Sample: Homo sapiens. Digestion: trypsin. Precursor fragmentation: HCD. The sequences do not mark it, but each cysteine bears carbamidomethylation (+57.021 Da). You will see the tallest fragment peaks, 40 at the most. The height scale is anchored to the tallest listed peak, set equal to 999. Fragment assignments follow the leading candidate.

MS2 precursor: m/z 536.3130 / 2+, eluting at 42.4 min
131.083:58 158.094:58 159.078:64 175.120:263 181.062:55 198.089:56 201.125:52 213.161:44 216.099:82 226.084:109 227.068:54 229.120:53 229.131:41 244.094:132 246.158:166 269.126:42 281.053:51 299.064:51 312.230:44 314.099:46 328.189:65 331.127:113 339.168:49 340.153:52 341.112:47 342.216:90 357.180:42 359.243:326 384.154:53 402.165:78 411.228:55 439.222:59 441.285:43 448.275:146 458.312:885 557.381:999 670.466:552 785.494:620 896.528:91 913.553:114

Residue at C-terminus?
Arginine (R)

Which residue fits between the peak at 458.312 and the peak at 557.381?
The interval measures 99.069 and matches valine (V), residue mass 99.068.

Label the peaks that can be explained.
557.381 (y5), 458.312 (y4), 785.494 (y7), 670.466 (y6), 359.243 (y3), 175.120 (y1), 246.158 (y2), 244.094 (internal QN[+0.9840]), 913.553 (y8), 331.127 (internal SQN[+0.9840]), 896.528 (y8-17), 342.216 (y3-17), 216.099 (internal SQ), 402.165 (b4), 328.189 (internal N[+0.9840]LV), 159.078 (b2), 131.083 (a2), 158.094 (y1-17), 198.089 (internal SQ-18), 384.154 (b4-18), 229.120 (internal N[+0.9840]L), 201.125 (internal N[+0.9840]L-28), 312.230 (internal LVV), 213.161 (internal LV), 441.285 (y4-17), 357.180 (internal QN[+0.9840]L), 269.126 (b3-18), 229.131 (y2-17)

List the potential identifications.
ASQN[+0.9840]LVVLAR
Chance of being right: 99%
Next best: n/a